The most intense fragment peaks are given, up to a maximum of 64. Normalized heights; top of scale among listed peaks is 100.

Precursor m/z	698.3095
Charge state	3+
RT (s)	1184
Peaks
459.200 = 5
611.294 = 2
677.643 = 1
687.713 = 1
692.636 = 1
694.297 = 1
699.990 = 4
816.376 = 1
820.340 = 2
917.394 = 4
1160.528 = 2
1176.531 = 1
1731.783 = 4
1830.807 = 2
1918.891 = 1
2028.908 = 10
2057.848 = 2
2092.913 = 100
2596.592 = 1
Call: none found

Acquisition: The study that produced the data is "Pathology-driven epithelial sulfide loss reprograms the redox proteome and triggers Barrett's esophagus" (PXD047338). The sample comes from Homo sapiens. Conditions of this sample: material: esophageal biopsy. Digestion of the proteins employed trypsin. The instrument in this experiment was timsTOF Pro 2.